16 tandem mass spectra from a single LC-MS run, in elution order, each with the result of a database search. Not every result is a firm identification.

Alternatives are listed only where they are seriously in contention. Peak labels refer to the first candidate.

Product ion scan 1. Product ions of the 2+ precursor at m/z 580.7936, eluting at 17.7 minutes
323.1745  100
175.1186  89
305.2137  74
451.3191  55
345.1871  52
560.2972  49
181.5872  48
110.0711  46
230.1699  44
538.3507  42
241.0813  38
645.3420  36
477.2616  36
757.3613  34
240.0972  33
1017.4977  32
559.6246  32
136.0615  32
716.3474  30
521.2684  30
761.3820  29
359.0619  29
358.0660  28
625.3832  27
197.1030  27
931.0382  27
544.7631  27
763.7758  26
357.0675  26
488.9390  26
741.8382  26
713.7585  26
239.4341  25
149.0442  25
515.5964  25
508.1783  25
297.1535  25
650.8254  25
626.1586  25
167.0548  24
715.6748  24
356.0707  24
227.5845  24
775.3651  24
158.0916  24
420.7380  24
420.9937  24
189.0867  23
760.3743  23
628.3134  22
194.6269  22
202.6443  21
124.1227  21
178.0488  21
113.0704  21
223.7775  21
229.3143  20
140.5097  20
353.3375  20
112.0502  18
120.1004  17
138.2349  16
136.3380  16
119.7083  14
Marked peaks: -
Proposed peptides: no peptide assigned

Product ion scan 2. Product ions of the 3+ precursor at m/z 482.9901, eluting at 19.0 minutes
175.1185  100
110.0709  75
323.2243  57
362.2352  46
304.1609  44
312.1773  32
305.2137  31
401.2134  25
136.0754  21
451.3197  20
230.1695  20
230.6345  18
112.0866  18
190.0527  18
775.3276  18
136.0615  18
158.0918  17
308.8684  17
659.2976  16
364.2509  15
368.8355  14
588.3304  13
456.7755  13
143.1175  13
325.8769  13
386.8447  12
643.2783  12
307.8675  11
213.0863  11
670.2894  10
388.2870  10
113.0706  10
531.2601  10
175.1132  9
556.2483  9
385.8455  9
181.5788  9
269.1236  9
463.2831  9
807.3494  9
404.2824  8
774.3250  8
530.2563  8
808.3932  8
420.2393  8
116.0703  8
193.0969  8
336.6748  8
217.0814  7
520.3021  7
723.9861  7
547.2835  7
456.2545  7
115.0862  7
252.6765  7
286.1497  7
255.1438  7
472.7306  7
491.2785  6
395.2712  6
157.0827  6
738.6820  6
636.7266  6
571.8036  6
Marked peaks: -
Proposed peptides: no confident match

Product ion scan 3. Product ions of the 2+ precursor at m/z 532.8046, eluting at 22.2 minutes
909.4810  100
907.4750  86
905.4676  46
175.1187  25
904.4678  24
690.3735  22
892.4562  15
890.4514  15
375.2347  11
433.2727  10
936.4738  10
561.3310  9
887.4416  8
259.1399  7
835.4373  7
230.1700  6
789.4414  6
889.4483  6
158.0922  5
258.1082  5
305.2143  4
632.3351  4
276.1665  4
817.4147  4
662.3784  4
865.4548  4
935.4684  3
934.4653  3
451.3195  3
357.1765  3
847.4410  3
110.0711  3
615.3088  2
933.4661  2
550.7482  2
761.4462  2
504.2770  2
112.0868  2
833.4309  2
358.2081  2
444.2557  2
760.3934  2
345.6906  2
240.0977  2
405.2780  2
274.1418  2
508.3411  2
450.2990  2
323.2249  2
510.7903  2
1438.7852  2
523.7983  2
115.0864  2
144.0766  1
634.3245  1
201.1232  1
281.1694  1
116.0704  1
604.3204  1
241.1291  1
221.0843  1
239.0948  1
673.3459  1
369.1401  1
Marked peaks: y1 +R = 175.1187, y2 +T = 276.1665, y3 +V = 375.2347, y4 +E = 504.2770, y5 +Q = 632.3351, b2 +(+304.21)-GA = 433.2727, b3 +Q = 561.3310, b4 +E = 690.3735, b5 +V = 789.4414, y1-NH3 = 158.0922, y2-NH3 = 259.1399, y3-NH3 = 358.2081, y5-NH3 = 615.3088, b4-NH3 = 673.3459, a2 = 405.2780, a4 = 662.3784, a5 = 761.4462, prec-H2O++ = 523.7983, int QEV = 357.1765, imm(R-NH3) = 112.0868, cleaved tag = 305.2143
Proposed peptides:
  (+304.21)-GAQEVTR 0.25
  (+304.21)-QGAEVTR 0.20
  other 0.55

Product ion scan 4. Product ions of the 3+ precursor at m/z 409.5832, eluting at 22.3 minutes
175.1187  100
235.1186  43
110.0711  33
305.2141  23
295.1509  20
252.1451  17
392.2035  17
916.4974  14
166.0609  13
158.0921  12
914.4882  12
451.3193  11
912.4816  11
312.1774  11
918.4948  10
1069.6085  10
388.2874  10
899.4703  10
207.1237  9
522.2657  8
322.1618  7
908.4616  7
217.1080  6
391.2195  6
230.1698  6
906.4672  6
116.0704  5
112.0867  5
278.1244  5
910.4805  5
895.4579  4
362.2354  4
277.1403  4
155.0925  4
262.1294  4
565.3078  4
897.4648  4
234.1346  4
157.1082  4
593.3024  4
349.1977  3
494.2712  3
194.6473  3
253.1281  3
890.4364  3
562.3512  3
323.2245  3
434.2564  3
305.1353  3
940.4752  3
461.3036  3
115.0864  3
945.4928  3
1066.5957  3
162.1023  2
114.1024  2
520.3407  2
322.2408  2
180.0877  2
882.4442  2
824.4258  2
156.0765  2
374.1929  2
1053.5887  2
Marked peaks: -
Proposed peptides: no peptide assigned

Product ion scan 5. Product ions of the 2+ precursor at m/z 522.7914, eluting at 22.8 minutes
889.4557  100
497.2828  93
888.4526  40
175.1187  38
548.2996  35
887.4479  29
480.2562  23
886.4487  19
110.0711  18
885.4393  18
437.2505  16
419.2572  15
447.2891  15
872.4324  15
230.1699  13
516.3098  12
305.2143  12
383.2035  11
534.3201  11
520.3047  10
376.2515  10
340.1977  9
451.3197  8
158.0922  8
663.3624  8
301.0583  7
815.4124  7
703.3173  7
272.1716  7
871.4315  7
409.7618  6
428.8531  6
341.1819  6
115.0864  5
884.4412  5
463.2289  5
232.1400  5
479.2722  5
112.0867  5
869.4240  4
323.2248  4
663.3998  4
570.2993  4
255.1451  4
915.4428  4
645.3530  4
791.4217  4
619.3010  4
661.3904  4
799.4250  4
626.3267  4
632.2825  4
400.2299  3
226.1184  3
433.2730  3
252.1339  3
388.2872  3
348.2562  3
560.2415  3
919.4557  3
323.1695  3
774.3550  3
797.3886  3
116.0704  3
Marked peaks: -
Proposed peptides: unidentified

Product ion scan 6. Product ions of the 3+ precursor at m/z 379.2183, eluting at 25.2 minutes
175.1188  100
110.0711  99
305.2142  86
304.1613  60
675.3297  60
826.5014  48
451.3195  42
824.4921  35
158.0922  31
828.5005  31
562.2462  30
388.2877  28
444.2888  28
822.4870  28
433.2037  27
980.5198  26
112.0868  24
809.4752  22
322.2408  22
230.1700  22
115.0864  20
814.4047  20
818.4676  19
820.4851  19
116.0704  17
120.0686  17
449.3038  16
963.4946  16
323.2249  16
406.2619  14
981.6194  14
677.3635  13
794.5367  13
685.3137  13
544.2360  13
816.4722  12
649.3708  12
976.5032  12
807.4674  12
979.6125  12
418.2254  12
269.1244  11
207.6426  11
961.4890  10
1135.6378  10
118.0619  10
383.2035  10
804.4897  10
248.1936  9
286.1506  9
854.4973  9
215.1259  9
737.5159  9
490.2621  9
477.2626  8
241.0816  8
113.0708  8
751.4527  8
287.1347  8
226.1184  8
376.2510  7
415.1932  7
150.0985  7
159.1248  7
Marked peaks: -
Proposed peptides: no reliable match

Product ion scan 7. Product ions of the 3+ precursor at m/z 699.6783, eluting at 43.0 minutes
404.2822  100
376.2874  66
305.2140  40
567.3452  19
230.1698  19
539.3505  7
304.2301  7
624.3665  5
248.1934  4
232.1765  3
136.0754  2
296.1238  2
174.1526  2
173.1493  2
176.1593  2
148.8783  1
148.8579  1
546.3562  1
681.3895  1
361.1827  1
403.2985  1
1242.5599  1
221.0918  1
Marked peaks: b3 +(+304.21)-AAV = 546.3562, cleaved tag = 305.2140
Proposed peptides:
  (+304.21)-AAVATTQGEQEAAETC(+57.02)R 0.50
  other 0.50

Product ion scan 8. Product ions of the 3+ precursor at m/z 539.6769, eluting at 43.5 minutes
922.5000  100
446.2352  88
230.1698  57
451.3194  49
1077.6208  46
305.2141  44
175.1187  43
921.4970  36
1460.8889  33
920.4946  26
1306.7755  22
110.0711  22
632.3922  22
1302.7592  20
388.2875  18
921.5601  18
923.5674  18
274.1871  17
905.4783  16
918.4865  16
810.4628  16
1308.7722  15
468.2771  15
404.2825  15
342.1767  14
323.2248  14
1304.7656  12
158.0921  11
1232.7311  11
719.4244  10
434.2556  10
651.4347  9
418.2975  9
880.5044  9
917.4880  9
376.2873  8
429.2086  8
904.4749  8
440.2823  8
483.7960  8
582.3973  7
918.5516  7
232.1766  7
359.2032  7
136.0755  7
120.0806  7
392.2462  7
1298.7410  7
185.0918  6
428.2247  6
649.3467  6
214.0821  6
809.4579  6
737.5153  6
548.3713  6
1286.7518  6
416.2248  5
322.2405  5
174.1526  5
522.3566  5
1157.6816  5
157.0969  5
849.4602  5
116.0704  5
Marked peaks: -
Proposed peptides: none found

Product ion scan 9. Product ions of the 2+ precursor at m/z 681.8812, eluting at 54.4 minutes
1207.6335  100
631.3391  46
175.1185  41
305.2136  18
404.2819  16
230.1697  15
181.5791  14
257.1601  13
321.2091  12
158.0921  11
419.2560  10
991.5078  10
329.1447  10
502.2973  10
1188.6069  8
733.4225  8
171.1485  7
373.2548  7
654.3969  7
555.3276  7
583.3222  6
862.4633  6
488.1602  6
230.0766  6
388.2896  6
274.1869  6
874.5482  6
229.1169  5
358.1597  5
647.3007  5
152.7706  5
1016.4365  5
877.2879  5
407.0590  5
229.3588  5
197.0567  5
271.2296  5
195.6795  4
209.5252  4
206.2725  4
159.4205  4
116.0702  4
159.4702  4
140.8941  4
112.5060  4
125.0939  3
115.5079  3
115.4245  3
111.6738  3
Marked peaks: y1 +R = 175.1185, y2 +V = 274.1869, y3 +V = 373.2548, y4 +E = 502.2973, y5 +E = 631.3391, b1 +(+304.21)-V = 404.2819, y1-NH3 = 158.0921, y2-NH3 = 257.1601, int VND = 329.1447, int EEV = 358.1597, int NDEE = 488.1602, cleaved tag = 305.2136
Proposed peptides:
  (+304.21)-VVNDEEVVR 0.90
Order not shown by the fragments: V2-D4

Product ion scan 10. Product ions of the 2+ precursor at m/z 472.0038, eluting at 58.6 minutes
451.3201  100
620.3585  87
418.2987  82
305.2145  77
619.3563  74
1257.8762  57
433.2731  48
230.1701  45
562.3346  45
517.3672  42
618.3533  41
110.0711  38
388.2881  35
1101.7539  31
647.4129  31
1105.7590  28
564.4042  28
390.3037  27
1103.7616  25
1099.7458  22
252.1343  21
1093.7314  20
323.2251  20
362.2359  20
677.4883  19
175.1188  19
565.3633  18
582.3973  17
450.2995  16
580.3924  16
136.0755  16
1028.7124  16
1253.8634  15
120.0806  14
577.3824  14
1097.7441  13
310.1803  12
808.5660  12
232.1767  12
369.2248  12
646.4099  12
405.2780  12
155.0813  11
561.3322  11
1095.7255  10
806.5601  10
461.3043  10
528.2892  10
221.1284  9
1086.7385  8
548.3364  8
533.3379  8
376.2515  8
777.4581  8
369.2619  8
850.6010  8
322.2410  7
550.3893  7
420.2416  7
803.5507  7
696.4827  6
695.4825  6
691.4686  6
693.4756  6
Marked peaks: -
Proposed peptides: no reliable match

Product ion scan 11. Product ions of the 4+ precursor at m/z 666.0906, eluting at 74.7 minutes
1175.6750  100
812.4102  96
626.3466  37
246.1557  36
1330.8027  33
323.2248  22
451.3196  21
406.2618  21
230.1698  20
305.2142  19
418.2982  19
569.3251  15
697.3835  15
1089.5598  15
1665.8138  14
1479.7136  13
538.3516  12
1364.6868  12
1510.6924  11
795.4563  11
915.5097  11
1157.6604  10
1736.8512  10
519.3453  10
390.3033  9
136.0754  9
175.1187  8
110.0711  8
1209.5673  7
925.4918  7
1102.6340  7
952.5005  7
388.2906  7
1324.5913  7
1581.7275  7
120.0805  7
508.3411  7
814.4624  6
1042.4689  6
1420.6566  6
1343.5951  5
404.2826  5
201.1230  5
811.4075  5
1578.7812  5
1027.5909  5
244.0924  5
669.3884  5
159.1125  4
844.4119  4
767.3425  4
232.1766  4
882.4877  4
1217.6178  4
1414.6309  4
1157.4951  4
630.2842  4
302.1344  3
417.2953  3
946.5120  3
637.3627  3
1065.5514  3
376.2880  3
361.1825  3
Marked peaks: -
Proposed peptides: not identified

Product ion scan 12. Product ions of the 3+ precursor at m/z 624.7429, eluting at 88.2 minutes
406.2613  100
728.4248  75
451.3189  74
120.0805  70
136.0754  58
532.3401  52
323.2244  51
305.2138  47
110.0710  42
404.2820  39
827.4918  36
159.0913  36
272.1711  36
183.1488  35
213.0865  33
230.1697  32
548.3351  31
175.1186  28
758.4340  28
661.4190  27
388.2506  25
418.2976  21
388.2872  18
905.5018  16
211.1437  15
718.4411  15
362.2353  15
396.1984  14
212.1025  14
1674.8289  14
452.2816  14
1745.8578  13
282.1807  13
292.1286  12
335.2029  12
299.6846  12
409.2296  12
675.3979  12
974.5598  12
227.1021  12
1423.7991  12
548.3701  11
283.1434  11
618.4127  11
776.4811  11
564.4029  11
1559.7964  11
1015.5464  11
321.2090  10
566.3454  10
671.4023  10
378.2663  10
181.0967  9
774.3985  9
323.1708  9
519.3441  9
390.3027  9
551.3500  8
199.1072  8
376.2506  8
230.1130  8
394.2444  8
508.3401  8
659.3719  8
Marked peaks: -
Proposed peptides: no peptide assigned

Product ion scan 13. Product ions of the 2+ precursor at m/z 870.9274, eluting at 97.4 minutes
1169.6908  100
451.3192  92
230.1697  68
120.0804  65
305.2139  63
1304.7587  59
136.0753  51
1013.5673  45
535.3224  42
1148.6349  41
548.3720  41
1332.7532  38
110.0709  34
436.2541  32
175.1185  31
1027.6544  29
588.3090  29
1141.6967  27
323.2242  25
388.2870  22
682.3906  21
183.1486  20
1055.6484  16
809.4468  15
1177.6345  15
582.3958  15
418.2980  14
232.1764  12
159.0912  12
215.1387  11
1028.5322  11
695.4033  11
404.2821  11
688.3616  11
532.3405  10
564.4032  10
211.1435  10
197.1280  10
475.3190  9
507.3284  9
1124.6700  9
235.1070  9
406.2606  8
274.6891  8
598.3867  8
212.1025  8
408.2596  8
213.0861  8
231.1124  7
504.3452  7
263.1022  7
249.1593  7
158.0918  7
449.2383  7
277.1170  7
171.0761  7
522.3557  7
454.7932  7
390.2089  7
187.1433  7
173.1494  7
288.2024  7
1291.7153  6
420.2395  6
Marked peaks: -
Proposed peptides: not identified

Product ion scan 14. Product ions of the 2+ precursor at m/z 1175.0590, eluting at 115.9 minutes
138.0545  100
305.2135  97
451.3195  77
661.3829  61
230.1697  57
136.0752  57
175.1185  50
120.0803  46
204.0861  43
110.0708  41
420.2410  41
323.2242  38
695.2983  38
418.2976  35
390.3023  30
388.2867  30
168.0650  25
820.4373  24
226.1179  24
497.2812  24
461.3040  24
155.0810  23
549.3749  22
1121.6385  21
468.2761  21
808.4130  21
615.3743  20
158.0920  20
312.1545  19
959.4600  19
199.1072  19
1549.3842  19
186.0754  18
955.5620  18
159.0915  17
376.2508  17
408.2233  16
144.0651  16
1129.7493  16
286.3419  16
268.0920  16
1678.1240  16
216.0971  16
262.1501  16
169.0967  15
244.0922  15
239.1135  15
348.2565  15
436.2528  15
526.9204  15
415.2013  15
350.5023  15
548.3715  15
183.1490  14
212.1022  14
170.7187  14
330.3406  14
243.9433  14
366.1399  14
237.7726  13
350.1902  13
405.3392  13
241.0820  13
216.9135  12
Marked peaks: -
Proposed peptides: unknown

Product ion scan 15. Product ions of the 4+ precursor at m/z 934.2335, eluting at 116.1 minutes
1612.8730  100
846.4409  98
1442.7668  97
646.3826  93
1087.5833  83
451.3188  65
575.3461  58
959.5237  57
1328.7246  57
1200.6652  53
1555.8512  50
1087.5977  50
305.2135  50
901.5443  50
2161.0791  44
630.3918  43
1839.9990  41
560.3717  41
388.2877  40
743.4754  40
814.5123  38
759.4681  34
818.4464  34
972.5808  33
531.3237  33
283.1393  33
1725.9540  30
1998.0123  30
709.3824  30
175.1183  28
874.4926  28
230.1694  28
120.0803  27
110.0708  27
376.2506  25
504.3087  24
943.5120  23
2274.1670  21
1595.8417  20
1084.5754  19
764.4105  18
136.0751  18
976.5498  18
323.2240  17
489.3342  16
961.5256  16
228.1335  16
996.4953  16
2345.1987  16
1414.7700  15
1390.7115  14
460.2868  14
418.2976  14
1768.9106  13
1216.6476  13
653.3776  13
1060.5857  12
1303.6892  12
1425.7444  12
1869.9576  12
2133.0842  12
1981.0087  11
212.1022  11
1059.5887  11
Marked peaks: -
Proposed peptides: no peptide assigned

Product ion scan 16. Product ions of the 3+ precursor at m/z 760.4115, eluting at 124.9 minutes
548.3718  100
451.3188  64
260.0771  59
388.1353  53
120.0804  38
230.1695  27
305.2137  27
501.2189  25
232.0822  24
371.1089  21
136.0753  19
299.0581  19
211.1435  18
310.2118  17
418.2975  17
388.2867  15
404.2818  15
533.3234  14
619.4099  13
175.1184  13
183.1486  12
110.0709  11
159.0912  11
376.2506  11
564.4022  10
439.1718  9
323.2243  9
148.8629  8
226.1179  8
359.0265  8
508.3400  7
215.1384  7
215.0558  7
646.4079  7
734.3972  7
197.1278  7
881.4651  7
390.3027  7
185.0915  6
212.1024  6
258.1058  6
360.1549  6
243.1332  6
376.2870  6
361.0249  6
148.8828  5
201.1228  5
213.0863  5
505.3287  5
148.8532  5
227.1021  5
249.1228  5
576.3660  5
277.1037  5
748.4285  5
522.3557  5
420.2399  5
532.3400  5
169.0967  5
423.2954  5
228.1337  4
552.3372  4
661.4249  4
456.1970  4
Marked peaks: -
Proposed peptides: unidentified

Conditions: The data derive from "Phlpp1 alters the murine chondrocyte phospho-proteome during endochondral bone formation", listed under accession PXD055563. Organism of origin: Mus musculus. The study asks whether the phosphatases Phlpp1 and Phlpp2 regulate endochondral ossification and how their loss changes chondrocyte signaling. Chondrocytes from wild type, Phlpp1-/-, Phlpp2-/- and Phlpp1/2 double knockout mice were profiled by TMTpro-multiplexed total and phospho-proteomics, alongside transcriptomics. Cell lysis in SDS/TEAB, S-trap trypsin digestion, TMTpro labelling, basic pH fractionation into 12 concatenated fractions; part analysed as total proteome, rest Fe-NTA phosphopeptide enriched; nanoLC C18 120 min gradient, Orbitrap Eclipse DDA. Conditions of this sample: material: chondrocytes; extract: total protein (unenriched); fraction: 01. enzyme=trypsin.